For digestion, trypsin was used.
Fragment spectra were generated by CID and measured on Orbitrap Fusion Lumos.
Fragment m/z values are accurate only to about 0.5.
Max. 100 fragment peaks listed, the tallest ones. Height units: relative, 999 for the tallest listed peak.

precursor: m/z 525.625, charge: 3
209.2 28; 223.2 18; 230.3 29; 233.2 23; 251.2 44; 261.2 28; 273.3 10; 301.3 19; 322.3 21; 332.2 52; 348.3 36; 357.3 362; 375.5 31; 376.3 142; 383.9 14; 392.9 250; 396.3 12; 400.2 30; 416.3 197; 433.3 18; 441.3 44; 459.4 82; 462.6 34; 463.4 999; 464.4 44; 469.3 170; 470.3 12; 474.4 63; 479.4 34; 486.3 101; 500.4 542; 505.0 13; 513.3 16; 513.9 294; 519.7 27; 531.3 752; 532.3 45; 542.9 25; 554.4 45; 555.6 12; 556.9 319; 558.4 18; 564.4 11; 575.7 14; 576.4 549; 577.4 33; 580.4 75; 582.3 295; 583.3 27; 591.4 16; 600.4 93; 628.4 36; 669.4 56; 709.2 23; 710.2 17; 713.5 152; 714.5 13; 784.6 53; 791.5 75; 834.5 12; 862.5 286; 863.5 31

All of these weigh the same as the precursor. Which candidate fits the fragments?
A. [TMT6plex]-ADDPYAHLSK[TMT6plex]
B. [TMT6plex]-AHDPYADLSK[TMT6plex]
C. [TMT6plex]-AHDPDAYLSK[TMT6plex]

Answer A: [TMT6plex]-ADDPYAHLSK[TMT6plex]. Totals of matched b and y ions: 18 for A, 7 for B and 7 for C.

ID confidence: very strong
Matched peaks:
376.3  y(1)
463.4  y(2)
576.4  y(3)
713.5  y(4)
357.3  y(4)^2
784.6  y(5)
392.9  y(5)^2
474.4  y(6)^2
580.4  y(8)^2
416.3  b(2)
531.3  b(3)
628.4  b(4)
791.5  b(5)
862.5  b(6)
500.4  b(7)^2
556.9  b(8)^2
513.9  y(7)-H2O^2
600.4  b(9)^2 or a(4)
464.4  y(2)+i
532.3  b(3)+i
577.4  y(3)+i
714.5  y(4)+i
863.5  b(6)+i